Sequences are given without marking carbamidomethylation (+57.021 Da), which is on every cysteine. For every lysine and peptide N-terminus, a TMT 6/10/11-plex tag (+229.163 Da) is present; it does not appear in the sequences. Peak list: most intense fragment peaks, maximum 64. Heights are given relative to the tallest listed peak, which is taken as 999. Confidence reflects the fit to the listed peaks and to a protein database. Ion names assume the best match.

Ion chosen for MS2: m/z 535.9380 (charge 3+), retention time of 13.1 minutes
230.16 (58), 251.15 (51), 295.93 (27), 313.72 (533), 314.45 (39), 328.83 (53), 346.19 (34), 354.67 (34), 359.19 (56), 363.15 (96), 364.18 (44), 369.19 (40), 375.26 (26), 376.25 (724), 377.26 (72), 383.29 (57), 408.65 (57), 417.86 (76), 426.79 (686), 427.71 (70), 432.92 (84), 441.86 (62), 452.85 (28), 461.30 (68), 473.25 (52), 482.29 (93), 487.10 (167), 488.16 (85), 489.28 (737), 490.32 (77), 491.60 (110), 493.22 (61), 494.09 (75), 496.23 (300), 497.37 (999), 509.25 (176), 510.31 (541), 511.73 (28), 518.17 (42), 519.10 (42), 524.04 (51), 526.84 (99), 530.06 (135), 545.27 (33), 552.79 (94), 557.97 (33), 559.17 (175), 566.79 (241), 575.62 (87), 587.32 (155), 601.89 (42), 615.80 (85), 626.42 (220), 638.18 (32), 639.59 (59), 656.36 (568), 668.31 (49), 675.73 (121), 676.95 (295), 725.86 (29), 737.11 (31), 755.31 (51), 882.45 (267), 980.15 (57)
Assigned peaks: y(1)+ +K (376.25), y(2)+ +L (489.28), y(3)+ +H (626.42), y(3)++ (313.72), y(4)+ +E (755.31), y(5)++ +P (426.79), b(2)+ +EN (473.25), b(3)+ +N (587.32), y(6)-H3PO4++ (461.30), y(8)-H3PO4++ (575.62), b(4)-H3PO4+ (656.36), b(4)-H3PO4++ (328.83), b(6)-H3PO4+ (882.45), b(6)-H3PO4++ (441.86), b(8)-H3PO4++ (566.79), y(6)++ or b(7)-H3PO4++ (510.31), b(7)++ or a(3)+ (559.17), prec-H2O+++ (530.06), y(2)+ M+1 (490.32)
Ranking:
- ENNS[+79.9663]PEHLK - 0.99
Formula: C60[13C]8H111N16[15N]2O24P | Monoisotopic mass: 1604.7965 Da | Mass error: -2.7 ppm | Protein match: Breast cancer type 1 susceptibility protein (BRCA1, P38398) | Residues: 111-119 | Organism: Homo sapiens | Observed mass: 1604.792 Da | Stretches of unproven order: E1-N2

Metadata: Sample organism: Homo sapiens. Sample conditions: strain: HEK293T; material: cells; extract: phosphopeptide enrichment (Fe-NTA); fraction: 2. Protein cleavage by trypsin. MS/MS on Orbitrap Fusion Lumos, fragmentation by CID. Fragment masses are of low resolution, good to about 0.5 m/z.